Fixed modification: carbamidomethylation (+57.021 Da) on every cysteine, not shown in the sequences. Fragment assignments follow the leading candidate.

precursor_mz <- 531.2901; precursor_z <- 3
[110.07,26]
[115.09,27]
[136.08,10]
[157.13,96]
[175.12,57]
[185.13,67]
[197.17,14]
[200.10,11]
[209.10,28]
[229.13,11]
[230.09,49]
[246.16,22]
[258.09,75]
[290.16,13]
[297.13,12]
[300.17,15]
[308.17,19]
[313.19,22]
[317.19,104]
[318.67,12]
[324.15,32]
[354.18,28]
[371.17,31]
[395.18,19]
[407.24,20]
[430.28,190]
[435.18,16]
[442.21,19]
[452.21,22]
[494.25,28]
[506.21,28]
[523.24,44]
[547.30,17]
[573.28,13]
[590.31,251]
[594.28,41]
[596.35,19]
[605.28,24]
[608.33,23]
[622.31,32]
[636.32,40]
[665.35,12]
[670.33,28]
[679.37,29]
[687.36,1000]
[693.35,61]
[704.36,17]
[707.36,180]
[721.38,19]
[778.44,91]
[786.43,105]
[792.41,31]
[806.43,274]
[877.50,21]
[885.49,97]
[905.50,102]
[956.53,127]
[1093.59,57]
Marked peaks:
110.07: immonium H
157.13: a2+
175.12: y1+
185.13: b2+
200.10: internal AQ
209.10: internal HA
229.13: y2-NH3+
230.09: internal PC-CO
246.16: y2+
258.09: internal PC
300.17: y3-NH3+
308.17: internal HAV
313.19: b3+
317.19: y3+
318.67: b5++
324.15: internal WH
354.18: b6++
371.17: internal PCI
395.18: internal WHA
407.24: internal HAVV
430.28: y4+
442.21: internal PCIA
452.21: internal QWH
494.25: internal WHAV
523.24: internal AQWH
547.30: y10++
573.28: y5-NH3+
590.31: y5+
608.33: a5+
636.32: b5+
670.33: y6-NH3+
679.37: a6+
687.36: y6+
707.36: b6+
778.44: a7+
786.43: y7+
806.43: b7+
877.50: a8+
885.49: y8+
905.50: b8+
956.53: y9+
1093.59: y10+
Sequences that fit:
- LAQWHAVVPCIAAR [firm, 99%]
Modified residues: only the fixed ones | Calculated monoisotopic mass: 1590.8453 Da | Precursor error: +2.0 ppm | Matched intensity: 90% | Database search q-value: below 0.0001 | Source protein: ethanolamine kinase (SMACR_04292, A0A8S9A210) | Location: 157-170 | Taxon: Sordaria macrospora | Residues whose order the peaks leave open: L1-A2

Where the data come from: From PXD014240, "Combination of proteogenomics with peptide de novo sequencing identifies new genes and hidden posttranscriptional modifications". Derived from Sordaria macrospora. Protein cleavage by trypsin.